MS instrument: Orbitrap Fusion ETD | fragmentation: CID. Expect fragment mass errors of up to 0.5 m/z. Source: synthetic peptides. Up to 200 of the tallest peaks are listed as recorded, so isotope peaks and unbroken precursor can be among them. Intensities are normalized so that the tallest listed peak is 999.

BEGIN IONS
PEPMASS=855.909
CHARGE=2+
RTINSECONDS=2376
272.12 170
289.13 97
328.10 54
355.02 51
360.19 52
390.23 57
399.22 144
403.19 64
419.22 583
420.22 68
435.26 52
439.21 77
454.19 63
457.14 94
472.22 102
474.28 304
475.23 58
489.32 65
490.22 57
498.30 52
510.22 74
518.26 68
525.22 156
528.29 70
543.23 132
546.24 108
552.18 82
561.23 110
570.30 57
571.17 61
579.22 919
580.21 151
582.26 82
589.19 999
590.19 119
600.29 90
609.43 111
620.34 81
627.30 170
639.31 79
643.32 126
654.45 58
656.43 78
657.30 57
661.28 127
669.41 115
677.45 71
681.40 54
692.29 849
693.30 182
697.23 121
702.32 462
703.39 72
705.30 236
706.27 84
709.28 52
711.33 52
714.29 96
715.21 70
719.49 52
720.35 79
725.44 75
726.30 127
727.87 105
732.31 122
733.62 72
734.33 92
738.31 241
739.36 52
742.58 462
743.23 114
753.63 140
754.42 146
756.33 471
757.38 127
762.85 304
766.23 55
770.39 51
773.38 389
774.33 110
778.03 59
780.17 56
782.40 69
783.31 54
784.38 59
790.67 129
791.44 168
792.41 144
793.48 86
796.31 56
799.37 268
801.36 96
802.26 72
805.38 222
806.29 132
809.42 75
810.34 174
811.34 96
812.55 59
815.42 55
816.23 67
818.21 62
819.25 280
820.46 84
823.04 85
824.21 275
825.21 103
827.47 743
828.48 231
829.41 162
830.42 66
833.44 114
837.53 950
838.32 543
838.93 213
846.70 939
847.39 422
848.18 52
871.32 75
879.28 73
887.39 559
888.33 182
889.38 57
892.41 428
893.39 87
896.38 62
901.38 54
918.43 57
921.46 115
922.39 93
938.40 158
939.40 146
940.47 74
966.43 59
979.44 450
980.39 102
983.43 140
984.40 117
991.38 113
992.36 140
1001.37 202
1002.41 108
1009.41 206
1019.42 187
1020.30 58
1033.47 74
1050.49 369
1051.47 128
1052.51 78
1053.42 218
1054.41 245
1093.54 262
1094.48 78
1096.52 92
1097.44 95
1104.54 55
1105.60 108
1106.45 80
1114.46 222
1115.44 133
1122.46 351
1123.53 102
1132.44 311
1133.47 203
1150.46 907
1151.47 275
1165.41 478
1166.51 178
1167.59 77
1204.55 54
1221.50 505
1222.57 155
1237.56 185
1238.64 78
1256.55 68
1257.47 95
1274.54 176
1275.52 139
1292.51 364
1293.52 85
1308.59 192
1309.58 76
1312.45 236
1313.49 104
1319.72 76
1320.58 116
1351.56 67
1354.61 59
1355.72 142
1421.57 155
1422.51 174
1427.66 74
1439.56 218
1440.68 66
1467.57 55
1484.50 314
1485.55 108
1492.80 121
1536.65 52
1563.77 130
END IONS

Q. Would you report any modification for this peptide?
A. No, none.

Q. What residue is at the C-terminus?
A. Arginine (R).

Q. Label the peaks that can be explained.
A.
289.13  y2
360.19  y3
474.28  y4
589.19  y5
702.32  y6
773.38  y7
887.39  y8
1050.49  y9
1165.41  y10
1312.45  y11
1427.66  y12
714.29  y12^2
1484.50  y13
799.37  y14^2
399.22  b4
546.24  b5
661.28  b6
938.40  b8
1009.41  b9
1122.46  b10
1237.56  b11
1351.56  b12
1536.65  b14
272.12  y2-17
457.14  y4-17
1033.47  y9-17
1467.57  y13-17
528.29  b5-18
643.32  b6-18
991.38  b9-18
992.36  b9-17
1104.54  b10-18
518.26  a5
796.31  a7
846.70  prec-18^2
475.23  y4 isotope
590.19  y5 isotope
703.39  y6 isotope
774.33  y7 isotope
888.33  y8 isotope
1051.47  y9 isotope
1123.53  b10 isotope
1166.51  y10 isotope
1238.64  b11 isotope
1313.49  y11 isotope
1485.55  y13 isotope

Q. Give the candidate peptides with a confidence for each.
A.
  ILGDFDYNAIDNANR (prob. 99%)